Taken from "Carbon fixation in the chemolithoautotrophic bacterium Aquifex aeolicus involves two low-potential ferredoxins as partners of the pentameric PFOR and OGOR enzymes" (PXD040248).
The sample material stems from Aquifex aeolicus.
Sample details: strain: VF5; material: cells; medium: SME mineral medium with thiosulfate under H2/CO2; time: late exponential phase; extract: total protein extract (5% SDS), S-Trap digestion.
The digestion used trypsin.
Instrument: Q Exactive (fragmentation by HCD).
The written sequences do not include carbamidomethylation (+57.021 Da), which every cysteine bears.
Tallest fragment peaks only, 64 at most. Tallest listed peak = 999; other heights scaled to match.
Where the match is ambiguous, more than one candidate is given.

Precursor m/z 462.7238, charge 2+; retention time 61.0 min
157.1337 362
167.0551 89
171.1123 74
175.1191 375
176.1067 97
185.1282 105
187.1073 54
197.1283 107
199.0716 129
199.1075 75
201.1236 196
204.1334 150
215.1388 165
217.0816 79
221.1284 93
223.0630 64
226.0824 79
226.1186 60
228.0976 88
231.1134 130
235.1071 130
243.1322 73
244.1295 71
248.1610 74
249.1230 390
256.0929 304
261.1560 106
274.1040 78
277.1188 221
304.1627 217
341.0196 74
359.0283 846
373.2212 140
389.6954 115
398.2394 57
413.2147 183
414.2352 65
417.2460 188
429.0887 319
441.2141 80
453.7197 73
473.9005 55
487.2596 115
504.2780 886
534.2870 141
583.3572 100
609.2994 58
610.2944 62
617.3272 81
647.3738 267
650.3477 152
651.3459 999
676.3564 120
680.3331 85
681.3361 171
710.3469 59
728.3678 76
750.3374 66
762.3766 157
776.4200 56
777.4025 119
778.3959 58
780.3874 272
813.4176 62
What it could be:
1. GSEFSLER, almost certain, 99%
PTMs: none
Monoisotopic mass: 923.4349 Da
Precursor mass error: -2.0 ppm
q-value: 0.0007
Protein: Outer membrane protein assembly factor BamA (omp, O67326)
Taxon: Aquifex aeolicus
Precursor neutral mass: 923.433 Da
Stretches of unproven order: G1-S2
Peaks accounted for: 175.12 [y1]; 244.13 [y4-NH3²⁺]; 256.09 [b3-H2O]; 274.10 [b3]; 304.16 [y2]; 417.25 [y3]; 453.72 [precursor-H2O²⁺]; 504.28 [y4]; 651.35 [y5]; 750.34 [b7]; 762.38 [y6-H2O]; 780.39 [y6]